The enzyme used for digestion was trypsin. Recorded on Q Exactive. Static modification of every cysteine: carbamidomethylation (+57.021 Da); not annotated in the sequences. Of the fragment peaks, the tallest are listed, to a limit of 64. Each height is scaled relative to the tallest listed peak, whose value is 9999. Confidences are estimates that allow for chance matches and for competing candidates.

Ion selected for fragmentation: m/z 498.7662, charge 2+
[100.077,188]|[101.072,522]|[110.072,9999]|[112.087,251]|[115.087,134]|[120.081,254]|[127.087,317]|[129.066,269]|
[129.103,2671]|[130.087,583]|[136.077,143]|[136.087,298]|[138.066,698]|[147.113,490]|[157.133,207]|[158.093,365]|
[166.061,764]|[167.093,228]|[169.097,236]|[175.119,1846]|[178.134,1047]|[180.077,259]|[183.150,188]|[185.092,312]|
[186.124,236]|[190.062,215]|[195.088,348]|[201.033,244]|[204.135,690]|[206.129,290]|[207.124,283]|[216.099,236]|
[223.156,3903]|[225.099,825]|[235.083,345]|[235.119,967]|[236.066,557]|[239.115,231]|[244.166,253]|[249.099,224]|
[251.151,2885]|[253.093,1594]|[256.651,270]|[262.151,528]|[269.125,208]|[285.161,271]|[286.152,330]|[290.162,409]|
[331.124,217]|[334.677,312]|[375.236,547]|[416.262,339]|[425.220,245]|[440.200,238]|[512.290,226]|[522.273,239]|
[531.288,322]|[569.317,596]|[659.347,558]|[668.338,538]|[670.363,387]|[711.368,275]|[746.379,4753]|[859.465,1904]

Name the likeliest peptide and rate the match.
* HLSGGELQR (99%)

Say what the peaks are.
101.07 [imm(Q)], 110.07 [imm(H)], 112.09 [imm(R-17)], 158.09 [y1-17], 175.12 [y1], 223.16 [a2], 251.15 [b2], 286.15 [y2-17], 331.12 [int(SGGE)], 416.26 [y3], 659.35 [y6], 746.38 [y7], 859.47 [y8]

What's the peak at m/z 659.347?
Assignment for m/z 659.347: y6, i.e. the last 6 residues (GGELQR), charge 1+.

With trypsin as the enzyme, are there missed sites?
No missed cleavages.

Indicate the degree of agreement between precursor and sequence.
A theoretical m/z of 498.7647 puts the error at +3.0 ppm.

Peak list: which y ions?
y1, y3, y6, y7 and y8.